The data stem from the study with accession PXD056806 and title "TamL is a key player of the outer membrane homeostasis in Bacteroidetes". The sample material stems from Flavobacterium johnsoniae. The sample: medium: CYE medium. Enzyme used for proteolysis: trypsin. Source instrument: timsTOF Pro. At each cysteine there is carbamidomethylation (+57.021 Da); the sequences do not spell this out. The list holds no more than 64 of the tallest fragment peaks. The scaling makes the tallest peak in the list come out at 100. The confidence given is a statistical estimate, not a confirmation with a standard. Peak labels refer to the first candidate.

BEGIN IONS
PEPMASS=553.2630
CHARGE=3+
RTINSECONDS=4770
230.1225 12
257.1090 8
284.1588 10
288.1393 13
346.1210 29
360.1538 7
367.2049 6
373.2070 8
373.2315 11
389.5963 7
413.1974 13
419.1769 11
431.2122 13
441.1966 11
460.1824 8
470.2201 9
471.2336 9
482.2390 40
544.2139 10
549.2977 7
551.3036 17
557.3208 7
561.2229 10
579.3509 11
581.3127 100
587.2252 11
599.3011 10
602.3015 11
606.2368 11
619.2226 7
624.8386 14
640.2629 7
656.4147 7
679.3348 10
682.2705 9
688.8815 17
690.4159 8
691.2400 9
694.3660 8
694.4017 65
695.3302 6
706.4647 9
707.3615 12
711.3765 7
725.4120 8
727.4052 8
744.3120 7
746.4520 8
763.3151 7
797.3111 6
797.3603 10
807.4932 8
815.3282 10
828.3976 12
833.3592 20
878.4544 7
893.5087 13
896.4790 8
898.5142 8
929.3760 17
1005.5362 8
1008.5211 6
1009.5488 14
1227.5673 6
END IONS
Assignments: 482.24 is y4 | 581.31 is y5 | 694.40 is y6 | 896.48 is y8 | 1227.57 is y11 | 431.21 is b4 | 833.36 is b8 | 413.20 is b4-H2O | 744.31 is b7-H2O | 815.33 is b8-H2O | 288.14 is internal VGM
Best match: DLTTDESAMLVGMFK
Estimated confidence: good
Could also be: none
Modified residues: none
Intensity explained: 36%
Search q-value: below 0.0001
Protein match: Penicillin-binding protein 1A (mrcA, Q8KRN9)
Position in protein: 206-220
Species: Flavobacterium johnsoniae
Neutral mass: 1656.767 Da
Residues whose order the peaks leave open: D1-T4, D5-S7, G12-K15